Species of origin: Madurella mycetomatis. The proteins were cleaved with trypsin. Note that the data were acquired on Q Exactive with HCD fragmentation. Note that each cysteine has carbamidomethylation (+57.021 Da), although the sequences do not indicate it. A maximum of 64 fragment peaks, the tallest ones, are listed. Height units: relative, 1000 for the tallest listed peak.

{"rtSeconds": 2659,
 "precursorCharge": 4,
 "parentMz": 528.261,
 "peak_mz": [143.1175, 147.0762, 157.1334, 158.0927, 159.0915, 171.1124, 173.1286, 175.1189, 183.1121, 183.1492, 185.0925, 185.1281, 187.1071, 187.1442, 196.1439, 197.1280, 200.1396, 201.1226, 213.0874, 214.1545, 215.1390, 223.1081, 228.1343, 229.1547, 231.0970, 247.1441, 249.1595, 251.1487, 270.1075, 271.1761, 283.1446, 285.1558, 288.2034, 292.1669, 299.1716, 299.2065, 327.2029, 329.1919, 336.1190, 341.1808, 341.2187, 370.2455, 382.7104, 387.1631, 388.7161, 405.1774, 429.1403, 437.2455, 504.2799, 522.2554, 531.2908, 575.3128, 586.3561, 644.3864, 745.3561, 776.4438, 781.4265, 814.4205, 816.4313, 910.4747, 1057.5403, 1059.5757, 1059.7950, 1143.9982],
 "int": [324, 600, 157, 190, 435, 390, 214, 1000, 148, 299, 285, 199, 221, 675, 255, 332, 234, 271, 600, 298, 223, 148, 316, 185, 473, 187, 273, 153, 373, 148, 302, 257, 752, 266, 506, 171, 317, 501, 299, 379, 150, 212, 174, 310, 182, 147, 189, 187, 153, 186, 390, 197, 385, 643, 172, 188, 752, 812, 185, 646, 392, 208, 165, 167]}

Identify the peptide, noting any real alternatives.
YKTEVPDGYFEHLNEIR
Match probability: 0.99

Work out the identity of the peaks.
158.09 -> y1-17 | 175.12 -> y1 | 270.11 -> internal PDG | 271.18 -> y2-17 | 288.20 -> y2 | 292.17 -> b2 | 336.12 -> internal DGY | 382.71 -> y6-17^2 | 522.26 -> b4 | 531.29 -> y4 | 745.36 -> y12^2 | 781.43 -> y6 | 910.47 -> y7 | 1057.54 -> y8